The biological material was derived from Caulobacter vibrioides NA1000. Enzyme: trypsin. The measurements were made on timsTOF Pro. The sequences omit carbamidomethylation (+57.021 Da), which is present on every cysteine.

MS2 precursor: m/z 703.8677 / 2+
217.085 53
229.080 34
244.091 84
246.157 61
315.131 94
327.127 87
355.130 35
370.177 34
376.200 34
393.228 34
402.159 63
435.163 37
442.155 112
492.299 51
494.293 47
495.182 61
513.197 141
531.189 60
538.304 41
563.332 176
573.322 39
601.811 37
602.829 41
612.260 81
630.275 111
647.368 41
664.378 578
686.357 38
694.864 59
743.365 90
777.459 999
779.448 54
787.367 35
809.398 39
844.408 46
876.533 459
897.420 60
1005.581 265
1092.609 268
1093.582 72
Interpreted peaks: b3 244.091, y2 246.157, b4 315.131, y3-17 376.200, y3 393.228, b5 402.159, y4 492.299, y9-18^2+ 494.293, b6-18 513.197, y5 563.332, y11-18^2+ 573.322, b7-18 612.260, b7 630.275, y6 664.378, parent-18^2+ 694.864, b8 743.365, y7 777.459, b9 844.408, y8 876.533, b10-18 897.420, y9 1005.581, y10 1092.609
First choice: DAGASEVLTAVFAR
Confidence: high, 99%
Next best: none in contention
Modified residues: none
Chemical formula: C61H99N17O21
Monoisotopic mass: 1405.7201 Da
Precursor error: +0.5 ppm
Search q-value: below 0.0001
Taxon: Caulobacter vibrioides
Neutral mass: 1405.721 Da